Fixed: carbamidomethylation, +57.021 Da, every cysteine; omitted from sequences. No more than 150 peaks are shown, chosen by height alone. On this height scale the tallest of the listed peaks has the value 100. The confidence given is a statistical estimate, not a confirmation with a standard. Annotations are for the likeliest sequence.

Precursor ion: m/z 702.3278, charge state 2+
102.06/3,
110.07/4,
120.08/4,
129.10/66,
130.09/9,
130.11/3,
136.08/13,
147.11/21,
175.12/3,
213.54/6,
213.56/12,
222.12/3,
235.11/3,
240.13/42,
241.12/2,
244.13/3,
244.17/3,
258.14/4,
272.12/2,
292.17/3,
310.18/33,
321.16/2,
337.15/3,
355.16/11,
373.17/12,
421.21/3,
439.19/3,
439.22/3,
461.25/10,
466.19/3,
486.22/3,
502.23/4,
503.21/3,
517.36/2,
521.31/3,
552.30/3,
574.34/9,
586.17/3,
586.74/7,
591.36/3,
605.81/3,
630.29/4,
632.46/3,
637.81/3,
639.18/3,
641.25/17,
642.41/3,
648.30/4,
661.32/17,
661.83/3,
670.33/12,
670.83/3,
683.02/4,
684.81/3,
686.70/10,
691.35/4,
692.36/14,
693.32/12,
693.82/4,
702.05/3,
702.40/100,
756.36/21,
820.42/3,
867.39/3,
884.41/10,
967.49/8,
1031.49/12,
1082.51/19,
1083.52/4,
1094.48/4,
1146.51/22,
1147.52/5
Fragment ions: [(147.11, "y1 +K"), (310.18, "y2 +Y"), (439.22, "y3 +E"), (552.30, "y4 +L"), (756.36, "y6 +GM(+15.99)"), (884.41, "y7 +Q"), (1031.49, "y8 +F"), (1146.51, "y9 +D"), (637.81, "y10^2+ +K"), (258.14, "b2 +EK"), (373.17, "b3 +D"), (648.30, "b5 +FQ"), (1094.48, "b9"), (129.10, "y1-H2O"), (130.09, "y1-NH3"), (292.17, "y2-H2O"), (421.21, "y3-H2O"), (692.36, "y6-CH4SO"), (820.42, "y7-CH4SO"), (867.39, "y7-NH3"), (967.49, "y8-CH4SO"), (1082.51, "y9-CH4SO"), (605.81, "y10-CH4SO^2+"), (240.13, "b2-H2O"), (241.12, "b2-NH3"), (355.16, "b3-H2O"), (502.23, "b4-H2O"), (503.21, "b4-NH3"), (630.29, "b5-H2O"), (102.06, "a1"), (670.33, "parent-CH4SO^2+"), (693.32, "parent-H2O^2+"), (244.13, "internal-KD"), (120.08, "F immonium"), (136.08, "Y immonium"), (130.11, "y1-H2O iso1"), (670.83, "parent-CH4SO^2+ iso1"), (693.82, "parent-H2O^2+ iso1"), (1083.52, "y9-CH4SO iso1"), (1147.52, "y9 iso1")]
Likeliest peptide: EKDFQGM(+15.99)LEYK (confident, 99%)
Mods: oxidation on M7
Chemical formula: C62H94N14O21S
Theoretical neutral mass: 1402.6439 Da
Error: -2.0 ppm
Backbone bonds with an ion: 9 of 10
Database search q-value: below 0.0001
Protein match: Unconventional myosin-Va (Myo5a, Q99104)
Protein's organism: Mus musculus
Neutral mass: 1402.641 Da

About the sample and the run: Sampled organism(s): Mus musculus. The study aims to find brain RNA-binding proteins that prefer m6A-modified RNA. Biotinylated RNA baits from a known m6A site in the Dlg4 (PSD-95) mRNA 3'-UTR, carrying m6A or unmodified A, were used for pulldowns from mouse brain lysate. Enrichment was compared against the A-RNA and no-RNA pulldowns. Sample details: material: brain lysate; extract: RNA pulldown eluate (biotin elution). enzyme=trypsin. MS/MS acquired on Q Exactive HF.